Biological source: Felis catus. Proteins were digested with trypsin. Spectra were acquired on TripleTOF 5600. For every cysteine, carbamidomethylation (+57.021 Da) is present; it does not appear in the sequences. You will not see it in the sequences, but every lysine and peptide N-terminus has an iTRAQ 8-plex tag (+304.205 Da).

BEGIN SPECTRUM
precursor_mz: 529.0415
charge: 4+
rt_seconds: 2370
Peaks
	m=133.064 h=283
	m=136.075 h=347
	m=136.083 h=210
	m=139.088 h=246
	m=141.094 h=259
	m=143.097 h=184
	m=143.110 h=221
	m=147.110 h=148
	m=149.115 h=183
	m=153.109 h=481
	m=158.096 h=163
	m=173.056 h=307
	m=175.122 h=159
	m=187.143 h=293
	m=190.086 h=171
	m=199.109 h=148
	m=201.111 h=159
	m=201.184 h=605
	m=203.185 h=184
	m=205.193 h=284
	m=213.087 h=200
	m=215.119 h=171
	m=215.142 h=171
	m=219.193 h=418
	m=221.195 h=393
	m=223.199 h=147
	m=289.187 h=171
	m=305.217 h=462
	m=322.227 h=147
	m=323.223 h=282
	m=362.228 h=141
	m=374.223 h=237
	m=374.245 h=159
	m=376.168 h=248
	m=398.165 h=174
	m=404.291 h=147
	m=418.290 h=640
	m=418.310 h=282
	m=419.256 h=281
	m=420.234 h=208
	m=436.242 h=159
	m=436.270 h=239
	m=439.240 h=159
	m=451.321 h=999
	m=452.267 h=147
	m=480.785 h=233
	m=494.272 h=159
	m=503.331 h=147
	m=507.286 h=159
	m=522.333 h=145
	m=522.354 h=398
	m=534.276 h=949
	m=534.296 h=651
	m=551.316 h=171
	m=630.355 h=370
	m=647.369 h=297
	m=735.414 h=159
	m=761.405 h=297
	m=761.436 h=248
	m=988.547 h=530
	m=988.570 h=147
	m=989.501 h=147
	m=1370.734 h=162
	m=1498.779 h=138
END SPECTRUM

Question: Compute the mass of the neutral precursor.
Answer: The m/z less the proton mass (1.00728), all multiplied by 4, is 2112.137 Da.

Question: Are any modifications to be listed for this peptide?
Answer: No modification to report.

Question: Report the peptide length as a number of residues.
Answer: 13 residues.

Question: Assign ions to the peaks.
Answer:
y1+: 451.321
y2+: 522.354
b1+: 419.256
b2+: 534.276
b3+: 647.369
b4+: 761.405
b6+: 989.501
y6-NH3++: 480.785
internal-PMF: 376.168

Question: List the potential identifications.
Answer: NDLNPMFLDQVAK
Chance of being right: 99%
Runners-up: none close

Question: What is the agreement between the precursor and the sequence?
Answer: Theory gives m/z 529.0447; the error is then -6.1 ppm.